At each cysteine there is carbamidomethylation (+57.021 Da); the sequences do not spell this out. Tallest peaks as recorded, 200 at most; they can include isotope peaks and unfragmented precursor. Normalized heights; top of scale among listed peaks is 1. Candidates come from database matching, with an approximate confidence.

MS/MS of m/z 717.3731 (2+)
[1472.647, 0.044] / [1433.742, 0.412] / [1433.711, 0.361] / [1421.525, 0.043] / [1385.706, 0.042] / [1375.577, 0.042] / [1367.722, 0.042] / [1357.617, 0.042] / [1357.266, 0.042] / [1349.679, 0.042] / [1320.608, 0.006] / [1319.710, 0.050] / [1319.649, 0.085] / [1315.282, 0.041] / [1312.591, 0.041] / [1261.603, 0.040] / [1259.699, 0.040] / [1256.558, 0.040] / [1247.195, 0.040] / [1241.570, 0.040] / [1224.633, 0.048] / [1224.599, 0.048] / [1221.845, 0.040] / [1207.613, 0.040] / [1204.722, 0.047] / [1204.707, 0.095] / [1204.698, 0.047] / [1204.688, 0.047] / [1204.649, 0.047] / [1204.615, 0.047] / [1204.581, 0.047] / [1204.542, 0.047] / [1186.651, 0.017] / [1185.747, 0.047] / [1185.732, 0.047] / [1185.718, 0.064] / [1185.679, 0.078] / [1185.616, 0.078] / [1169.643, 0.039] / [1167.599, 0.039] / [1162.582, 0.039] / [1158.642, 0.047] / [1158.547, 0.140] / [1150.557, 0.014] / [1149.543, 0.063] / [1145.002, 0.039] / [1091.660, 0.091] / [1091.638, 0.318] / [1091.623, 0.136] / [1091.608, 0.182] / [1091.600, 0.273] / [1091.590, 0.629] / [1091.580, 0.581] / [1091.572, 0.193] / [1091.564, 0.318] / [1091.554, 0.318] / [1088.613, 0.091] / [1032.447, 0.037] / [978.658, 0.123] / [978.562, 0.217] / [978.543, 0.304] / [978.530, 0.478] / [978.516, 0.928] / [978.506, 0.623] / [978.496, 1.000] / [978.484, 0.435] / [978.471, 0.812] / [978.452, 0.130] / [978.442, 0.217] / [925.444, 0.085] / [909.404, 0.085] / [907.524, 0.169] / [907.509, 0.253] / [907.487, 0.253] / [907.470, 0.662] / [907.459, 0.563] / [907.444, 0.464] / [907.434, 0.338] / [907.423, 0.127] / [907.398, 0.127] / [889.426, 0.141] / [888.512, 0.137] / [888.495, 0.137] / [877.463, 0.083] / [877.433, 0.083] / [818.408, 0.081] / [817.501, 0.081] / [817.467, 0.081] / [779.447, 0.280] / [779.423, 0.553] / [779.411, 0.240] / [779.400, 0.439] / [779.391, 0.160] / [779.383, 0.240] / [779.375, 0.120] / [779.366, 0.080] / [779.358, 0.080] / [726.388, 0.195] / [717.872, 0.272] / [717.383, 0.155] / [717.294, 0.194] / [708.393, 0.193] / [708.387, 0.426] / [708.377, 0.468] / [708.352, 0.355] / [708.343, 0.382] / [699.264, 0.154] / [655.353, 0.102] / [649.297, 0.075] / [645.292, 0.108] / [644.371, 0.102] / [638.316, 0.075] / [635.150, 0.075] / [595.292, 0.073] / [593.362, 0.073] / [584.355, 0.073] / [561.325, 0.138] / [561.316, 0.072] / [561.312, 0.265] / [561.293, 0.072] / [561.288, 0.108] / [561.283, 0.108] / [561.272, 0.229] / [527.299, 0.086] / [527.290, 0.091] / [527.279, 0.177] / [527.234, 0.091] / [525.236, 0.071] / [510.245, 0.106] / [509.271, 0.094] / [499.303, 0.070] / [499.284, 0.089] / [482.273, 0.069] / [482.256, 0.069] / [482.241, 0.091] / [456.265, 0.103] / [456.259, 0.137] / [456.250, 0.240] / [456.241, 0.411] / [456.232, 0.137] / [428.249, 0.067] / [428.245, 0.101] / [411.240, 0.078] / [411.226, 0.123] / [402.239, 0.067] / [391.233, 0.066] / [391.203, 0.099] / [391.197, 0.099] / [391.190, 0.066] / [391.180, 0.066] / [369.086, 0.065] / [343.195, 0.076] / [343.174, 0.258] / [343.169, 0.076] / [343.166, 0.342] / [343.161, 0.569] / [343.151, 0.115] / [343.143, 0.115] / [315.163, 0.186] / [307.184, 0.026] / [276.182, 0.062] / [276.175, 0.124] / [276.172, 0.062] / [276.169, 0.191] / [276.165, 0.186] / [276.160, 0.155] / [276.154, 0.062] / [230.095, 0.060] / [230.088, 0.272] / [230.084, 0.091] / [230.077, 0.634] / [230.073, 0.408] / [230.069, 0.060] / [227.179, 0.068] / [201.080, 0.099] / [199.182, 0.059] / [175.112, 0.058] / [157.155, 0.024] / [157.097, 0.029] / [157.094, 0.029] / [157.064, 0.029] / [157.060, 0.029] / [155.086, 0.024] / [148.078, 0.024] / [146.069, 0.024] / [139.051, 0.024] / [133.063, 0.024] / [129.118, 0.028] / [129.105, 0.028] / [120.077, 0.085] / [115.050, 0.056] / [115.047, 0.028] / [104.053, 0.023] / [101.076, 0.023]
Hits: {"DNLLAQAFGIDTR": 0.99}
Modified residues: none; Calculated monoisotopic mass: 1432.7310 Da; Intensity explained: 21%; Bonds covered: 9 of 12; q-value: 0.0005; Precursor neutral mass: 1432.732 Da; Order taken from the database: D1-N2, G9-I10, T12-R13
Labelled peaks: 230.077 is b2, 276.165 is y2, 315.163 is a3, 343.161 is b3, 391.197 is y3, 428.249 is a4, 456.241 is b4, 499.284 is a5, 509.271 is b5-H2O, 510.245 is b5-NH3, 527.279 is b5, 561.288 is y5, 638.316 is b6-NH3, 655.353 is b6, 708.377 is y6, 726.388 is b7, 779.400 is y7, 907.459 is y8, 978.496 is y9, 1091.580 is y10, 1186.651 is y11-H2O, 1204.649 is y11

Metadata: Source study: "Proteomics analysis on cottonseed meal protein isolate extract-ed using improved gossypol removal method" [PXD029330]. The sample was sourced from Gossypium hirsutum. Enzyme: trypsin. Note that the instrument was TripleTOF 6600.